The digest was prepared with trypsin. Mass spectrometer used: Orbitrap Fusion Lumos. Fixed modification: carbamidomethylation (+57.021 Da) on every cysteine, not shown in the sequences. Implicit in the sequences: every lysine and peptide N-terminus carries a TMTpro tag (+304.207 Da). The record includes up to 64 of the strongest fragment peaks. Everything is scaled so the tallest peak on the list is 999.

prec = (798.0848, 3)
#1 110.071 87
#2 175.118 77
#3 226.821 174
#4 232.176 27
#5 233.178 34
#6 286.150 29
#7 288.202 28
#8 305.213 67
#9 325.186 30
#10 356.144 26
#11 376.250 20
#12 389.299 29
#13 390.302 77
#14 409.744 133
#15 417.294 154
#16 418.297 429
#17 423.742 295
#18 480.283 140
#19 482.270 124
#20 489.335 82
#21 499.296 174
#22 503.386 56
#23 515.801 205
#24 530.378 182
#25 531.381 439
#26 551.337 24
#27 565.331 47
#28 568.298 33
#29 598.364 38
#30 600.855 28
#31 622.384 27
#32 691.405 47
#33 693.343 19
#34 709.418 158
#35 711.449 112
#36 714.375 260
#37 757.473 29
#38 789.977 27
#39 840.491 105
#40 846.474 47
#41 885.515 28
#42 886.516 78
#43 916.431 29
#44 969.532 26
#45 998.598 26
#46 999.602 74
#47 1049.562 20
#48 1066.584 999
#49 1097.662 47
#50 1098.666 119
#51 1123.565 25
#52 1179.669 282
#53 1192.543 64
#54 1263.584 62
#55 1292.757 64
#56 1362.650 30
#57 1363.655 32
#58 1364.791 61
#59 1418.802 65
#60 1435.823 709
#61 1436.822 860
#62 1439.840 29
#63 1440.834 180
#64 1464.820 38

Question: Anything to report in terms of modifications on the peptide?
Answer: No, none.

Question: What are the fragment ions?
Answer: y1 (175.118) | y2 (288.202) | y6 (714.375) | y8 (916.431) | y10 (1192.543) | y11 (1263.584) | y12 (1362.650) | b3 (622.384) | b4 (709.418) | b5 (846.474) | b5^2+ (423.742) | b6^2+ (480.283) | b7^2+ (515.801) | b8^2+ (565.331) | b9^2+ (600.855) | b4-18 (691.405) | imm. H (110.071) | whole tag (305.213) | y12 isotope (1363.655)

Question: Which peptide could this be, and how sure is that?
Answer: FIGSHLAVAFESDPEAEIR - fairly high, 95%; alternatively IFGSHLAVAFESDPEAEIR - very low, 5%
Two adjacent residues could be the other way round.
Probable co-eluting peptide: LIPEELVPVQR, 2+, precursor 798.99. Ions: y4 (499.296) | b2 (531.381) | y5 (598.364) | y6 (711.449) | b4 (757.473) | y7 (840.491) | b5 (886.516) | y8 (969.532) | b6 (999.602) | y9 (1066.584) | b7 (1098.666) | y10 (1179.669)